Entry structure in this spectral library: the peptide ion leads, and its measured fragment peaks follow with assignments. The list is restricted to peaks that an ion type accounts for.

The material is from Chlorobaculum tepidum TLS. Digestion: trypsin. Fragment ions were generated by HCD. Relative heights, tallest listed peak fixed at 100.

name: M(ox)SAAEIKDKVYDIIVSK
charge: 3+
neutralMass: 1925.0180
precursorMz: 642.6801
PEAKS
207.079: 37 a(2)
215.139: 28 y(4)-NH3++
234.145: 100 y(2)
235.074: 60 b(2)
272.123: 31 int. AAE
306.113: 36 b(3)
333.213: 42 y(3)
446.298: 24 y(4)
559.383: 30 y(5)
674.406: 31 y(6)
710.926: 18 y(12)++
810.963: 31 y(14)++
811.464: 45 y(14)++ isotope
837.472: 79 y(7)
846.481: 31 y(15)++
846.984: 53 y(15)++ isotope
881.450: 19 b(16)-H2O++
890.002: 29 y(16)++
936.537: 33 y(8)
1179.653: 18 y(10)
1307.756: 20 y(11)
Estimated confidence: 0.99

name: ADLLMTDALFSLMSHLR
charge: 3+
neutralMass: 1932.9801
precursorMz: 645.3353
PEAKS
187.071: 15 b(2)
199.180: 10 int. LL-CO
201.123: 7 int. SL
217.081: 7 int. TD
217.137: 9 int. LM-CO
227.175: 8 int. LL
229.118: 4 int. DL
233.095: 7 int. MT
245.131: 3 int. LM
270.108: 4 int. TDA-H2O
272.160: 8 a(3)
288.119: 28 int. TDA
288.203: 5 y(2)
300.155: 53 b(3)
330.112: 6 int. MTD-H2O
342.201: 4 int. DLL
348.122: 15 int. MTD
401.203: 10 int. TDAL
413.239: 5 b(4)
419.159: 14 int. MTDA
425.262: 7 y(3)
495.763: 4 y(8)++
512.293: 18 y(4)
552.304: 6 y(9)++
587.821: 6 y(10)++
643.334: 31 y(5)
695.860: 9 y(12)++
752.872: 5 y(13)-NH3++
756.418: 22 y(6)
761.380: 9 y(13)++
761.880: 10 y(13)++ isotope
817.920: 7 y(14)++
826.428: 4 y(7)-NH3
843.449: 77 y(7)
972.505: 5 y(8)-H2O
973.494: 5 y(8)-NH3
990.518: 100 y(8)
1103.602: 29 y(9)
1174.640: 11 y(10)
1289.665: 15 y(11)
1390.713: 16 y(12)
Estimated confidence: 0.99

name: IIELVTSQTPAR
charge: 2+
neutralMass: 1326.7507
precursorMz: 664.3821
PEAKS
183.113: 4 int. VT-H2O
199.180: 67 a(2)
201.123: 8 int. VT
215.139: 13 int. IE-CO
225.123: 5 int. IE-H2O
227.175: 41 b(2)
243.134: 21 int. IE
326.182: 9 y(3)-NH3
342.203: 6 int. ELV
343.209: 15 y(3)
356.218: 50 b(3)
444.257: 10 y(4)
455.287: 7 int. IELV
469.302: 7 b(4)
572.317: 12 y(5)
659.347: 32 y(6)
742.387: 5 y(7)-H2O
760.395: 100 y(7)
859.462: 66 y(8)
972.546: 45 y(9)
1083.577: 9 y(10)-H2O
1101.588: 79 y(10)
1214.668: 6 y(11)
Estimated confidence: 0.99

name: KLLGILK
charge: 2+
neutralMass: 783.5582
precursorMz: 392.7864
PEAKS
225.159: 33 b(2)-NH3
242.186: 47 b(2)
260.196: 100 y(2)
395.263: 27 b(4)-NH3
430.303: 52 y(4)
525.373: 27 b(5)
543.386: 75 y(5)
656.471: 72 y(6)
Estimated confidence: 0.95

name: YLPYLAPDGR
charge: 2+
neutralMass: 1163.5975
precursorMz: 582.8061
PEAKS
185.092: 4 int. PD-CO
213.087: 9 int. PD
232.140: 54 y(2)
233.129: 68 int. PY-CO
249.160: 51 a(2)
261.123: 56 int. PY
277.155: 11 b(2)
374.208: 27 b(3)
427.194: 8 y(4)-NH3
444.220: 36 y(4)
444.732: 25 y(8)++
445.243: 11 int. PYLA
515.258: 54 y(5)
628.341: 94 y(6)
791.412: 44 y(7)
888.456: 100 y(8)
Estimated confidence: 0.99